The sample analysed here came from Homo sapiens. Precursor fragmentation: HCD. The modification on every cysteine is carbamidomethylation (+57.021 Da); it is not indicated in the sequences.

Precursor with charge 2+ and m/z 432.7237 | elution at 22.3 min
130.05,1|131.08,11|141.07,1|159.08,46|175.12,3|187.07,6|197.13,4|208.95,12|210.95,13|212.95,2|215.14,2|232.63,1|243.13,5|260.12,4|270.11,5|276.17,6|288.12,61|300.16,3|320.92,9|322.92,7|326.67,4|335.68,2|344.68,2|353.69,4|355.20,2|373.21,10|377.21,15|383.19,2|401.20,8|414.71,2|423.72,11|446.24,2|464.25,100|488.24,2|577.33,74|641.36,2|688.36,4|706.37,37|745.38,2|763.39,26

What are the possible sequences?
TGEISTTR
Match confidence: high, 99%

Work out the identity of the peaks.
175.12 = y1, 276.17 = y2, 377.21 = y3, 464.25 = y4, 232.63 = y4++, 577.33 = y5, 706.37 = y6, 353.69 = y6++, 763.39 = y7, 159.08 = b2, 288.12 = b3, 401.20 = b4, 488.24 = b5, 446.24 = y4-H2O, 688.36 = y6-H2O, 344.68 = y6-H2O++, 745.38 = y7-H2O, 141.07 = b2-H2O, 270.11 = b3-H2O, 383.19 = b4-H2O, 131.08 = a2, 260.12 = a3, 373.21 = a4, 423.72 = parent-H2O++, 187.07 = int. GE, 215.14 = int. EI-CO, 243.13 = int. EI, 300.16 = int. GEI